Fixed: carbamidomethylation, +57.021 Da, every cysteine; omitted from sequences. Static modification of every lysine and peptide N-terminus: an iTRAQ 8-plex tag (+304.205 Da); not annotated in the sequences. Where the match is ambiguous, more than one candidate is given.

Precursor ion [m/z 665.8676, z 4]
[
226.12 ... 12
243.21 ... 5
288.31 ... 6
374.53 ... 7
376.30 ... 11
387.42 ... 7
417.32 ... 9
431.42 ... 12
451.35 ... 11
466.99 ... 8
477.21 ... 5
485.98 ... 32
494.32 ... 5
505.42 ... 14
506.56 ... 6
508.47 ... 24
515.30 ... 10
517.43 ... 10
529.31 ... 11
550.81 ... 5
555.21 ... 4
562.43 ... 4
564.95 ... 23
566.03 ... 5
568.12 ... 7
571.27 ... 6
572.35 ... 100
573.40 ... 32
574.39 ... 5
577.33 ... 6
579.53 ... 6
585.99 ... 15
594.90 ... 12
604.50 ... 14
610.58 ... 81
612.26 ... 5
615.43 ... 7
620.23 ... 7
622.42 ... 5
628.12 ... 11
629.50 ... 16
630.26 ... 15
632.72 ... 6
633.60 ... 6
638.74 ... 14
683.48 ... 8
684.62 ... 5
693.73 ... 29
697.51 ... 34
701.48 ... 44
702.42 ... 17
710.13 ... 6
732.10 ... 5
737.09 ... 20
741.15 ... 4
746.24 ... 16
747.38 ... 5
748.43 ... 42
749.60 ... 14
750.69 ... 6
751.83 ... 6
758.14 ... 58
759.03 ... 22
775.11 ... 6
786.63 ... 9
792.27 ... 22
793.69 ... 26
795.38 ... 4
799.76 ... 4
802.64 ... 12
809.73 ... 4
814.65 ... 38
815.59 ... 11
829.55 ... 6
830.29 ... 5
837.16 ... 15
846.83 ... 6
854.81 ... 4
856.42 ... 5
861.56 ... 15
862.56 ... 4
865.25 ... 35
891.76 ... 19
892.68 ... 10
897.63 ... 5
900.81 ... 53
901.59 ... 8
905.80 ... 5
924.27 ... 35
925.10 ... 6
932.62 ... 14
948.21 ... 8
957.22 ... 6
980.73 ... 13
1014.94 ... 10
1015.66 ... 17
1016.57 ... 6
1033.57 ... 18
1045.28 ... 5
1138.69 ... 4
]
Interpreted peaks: {"y2": 288.31, "b1": 376.30, "y3": 387.42, "y8(2+)": 485.98, "b2": 505.42, "b2+i": 506.56, "y4": 515.30, "y9(2+)": 529.31, "y5": 572.35, "y5+i": 573.40, "y10(2+)": 585.99, "b3-H2O": 615.43, "y11(2+)": 629.50, "y6-H2O": 683.48, "y12(2+) or b10-H2O(2+)": 693.73, "y6": 701.48, "b11-H2O(2+)": 737.09, "b11(2+)": 746.24, "b4": 748.43, "b4+i": 749.60, "y13(2+)": 758.14, "b12-H2O(2+)": 793.69, "b12(2+)": 802.64, "y14(2+) or y7": 814.65, "b13-H2O(2+)": 837.16, "b5": 861.56, "b5+i": 862.56, "y15(2+)": 865.25, "y16(2+)": 900.81, "b14(2+)": 924.27, "b6": 932.62, "y17(2+)": 957.22, "b15(2+)": 980.73, "y18(2+)": 1014.94, "b7-H2O": 1015.66, "b7": 1033.57, "b16(2+)": 1045.28}
Shortlist: {"AEQDIATLEQSISRLEGQVLR": "secure, 99%"}
Modifications: only the fixed ones
Elemental formula: C106[13C]7H194N33[15N]O39
Calculated mass: 2659.4448 Da
Cleavages seen: 18 of 20
From protein: Leucine-rich repeat flightless-interacting protein 2 (Lrrfip2, Q4V7E8)
Location: 356-376
Precursor neutral mass: 2659.441 Da

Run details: The sample was taken from Rattus rattus. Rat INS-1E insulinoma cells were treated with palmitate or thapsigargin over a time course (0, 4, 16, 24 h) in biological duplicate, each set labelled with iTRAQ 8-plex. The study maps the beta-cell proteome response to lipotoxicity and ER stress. Sample conditions: material: INS-1E insulinoma cells; strain: INS-1E. Protease for the digest: trypsin. The instrument in this experiment was LTQ Orbitrap Velos; ions were fragmented by CID. MS2 resolution: low (0.5 m/z tolerance).